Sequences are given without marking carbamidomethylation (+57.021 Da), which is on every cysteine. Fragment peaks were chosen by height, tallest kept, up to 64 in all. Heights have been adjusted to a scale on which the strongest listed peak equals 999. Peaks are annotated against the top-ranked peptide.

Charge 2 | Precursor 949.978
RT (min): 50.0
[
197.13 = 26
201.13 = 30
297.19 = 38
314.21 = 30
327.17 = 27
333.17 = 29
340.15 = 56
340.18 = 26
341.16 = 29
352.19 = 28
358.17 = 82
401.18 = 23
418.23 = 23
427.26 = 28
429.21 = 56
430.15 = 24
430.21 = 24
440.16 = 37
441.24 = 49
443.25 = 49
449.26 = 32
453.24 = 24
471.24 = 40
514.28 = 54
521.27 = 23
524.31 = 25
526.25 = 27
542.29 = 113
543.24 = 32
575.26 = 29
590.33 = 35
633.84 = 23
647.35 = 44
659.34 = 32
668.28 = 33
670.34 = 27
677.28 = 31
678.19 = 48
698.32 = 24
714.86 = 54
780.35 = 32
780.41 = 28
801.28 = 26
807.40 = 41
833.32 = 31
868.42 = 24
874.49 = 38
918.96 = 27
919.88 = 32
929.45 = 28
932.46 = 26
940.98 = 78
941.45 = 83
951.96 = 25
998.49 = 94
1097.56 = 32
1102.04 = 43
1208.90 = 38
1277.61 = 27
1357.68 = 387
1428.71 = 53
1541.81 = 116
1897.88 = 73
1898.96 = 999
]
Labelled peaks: {"340.15": "b3-H2O+", "358.17": "b3+", "443.25": "a4+", "453.24": "b4-H2O+", "471.24": "b4+", "514.28": "a5+", "542.29": "b5+", "590.33": "y5+", "647.35": "y6+", "670.34": "y12-H2O++", "714.86": "y13++", "868.42": "b16-NH3++", "940.98": "parent-H2O++", "941.45": "parent-NH3++", "998.49": "y9+", "1097.56": "y10+", "1357.68": "y12+", "1428.71": "y13+", "1541.81": "y14+", "1898.96": "parent+"}
Top candidate: ELDLAPYVSTYGADRTK [very likely]
Bonds covered: 7 of 16 | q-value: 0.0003 | Taxon: Chlamydomonas reinhardtii | Observed mass: 1897.941 Da

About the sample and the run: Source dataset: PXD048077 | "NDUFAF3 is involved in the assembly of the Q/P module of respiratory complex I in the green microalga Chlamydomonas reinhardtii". The specimen is from Chlamydomonas reinhardtii. Sample conditions: material: purified mitochondria; extract: immunoprecipitation eluate. The proteins had been digested by trypsin. The spectra were recorded on Q Exactive.